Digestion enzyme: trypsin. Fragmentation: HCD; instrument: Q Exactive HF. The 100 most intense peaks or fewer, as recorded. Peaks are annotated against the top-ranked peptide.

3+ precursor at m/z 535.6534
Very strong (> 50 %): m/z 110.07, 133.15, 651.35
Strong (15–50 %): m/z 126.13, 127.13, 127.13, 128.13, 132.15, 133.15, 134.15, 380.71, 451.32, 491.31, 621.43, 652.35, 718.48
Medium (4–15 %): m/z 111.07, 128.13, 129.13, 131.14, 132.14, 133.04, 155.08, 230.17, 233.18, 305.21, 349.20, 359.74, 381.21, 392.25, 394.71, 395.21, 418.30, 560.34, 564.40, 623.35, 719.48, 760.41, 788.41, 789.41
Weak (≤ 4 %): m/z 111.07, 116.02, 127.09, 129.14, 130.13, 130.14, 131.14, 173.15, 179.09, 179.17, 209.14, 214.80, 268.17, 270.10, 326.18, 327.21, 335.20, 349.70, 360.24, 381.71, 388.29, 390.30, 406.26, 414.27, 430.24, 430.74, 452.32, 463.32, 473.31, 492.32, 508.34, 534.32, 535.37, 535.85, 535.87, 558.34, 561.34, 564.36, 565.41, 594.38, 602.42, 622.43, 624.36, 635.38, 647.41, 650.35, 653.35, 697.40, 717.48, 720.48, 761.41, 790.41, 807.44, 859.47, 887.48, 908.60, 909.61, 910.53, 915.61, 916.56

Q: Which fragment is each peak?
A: 110.07 imm H, 111.07 imm H iso1, 126.13 tag reporter, 127.09 int(PG-CO), 127.13 tag reporter, 127.13 tag reporter, 128.13 tag reporter, 128.13 tag reporter, 129.13 tag reporter, 129.14 tag reporter, 130.13 tag reporter, 130.14 tag reporter, 131.14 tag reporter, 131.14 tag reporter, 132.14 tag reporter, 132.15 tag reporter, 133.04 imm C(cam), 133.15 tag reporter, 133.15 tag reporter, 134.15 tag reporter, 155.08 int(PG), 268.17 int(PGL), 305.21 whole tag, 359.74 y4^2+, 360.24 y4^2+ iso1, 392.25 b1, 394.71 b4^2+, 395.21 b4^2+ iso1, 451.32 y1, 452.32 y1 iso1, 463.32 a2, 473.31 b2-H2O, 491.31 b2, 492.32 b2 iso1, 564.40 y2, 565.41 y2 iso1, 621.43 y3, 622.43 y3 iso1, 623.35 a3, 624.36 a3 iso1, 651.35 b3, 652.35 b3 iso1, 653.35 b3 iso2, 718.48 y4, 719.48 y4 iso1, 720.48 y4 iso2, 760.41 a4, 761.41 a4 iso1, 788.41 b4, 789.41 b4 iso1, 790.41 b4 iso2, 859.47 a5, 887.48 b5

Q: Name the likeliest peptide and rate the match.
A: (+304.21)-SVC(+57.02)HVPGLK(+304.21)
Confidence: 99%

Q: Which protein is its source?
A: E3 ubiquitin-protein ligase TRIM21 (TRIM21, P19474), residues 271 to 279.

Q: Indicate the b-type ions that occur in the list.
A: b1, b2, b3, b4 and b5.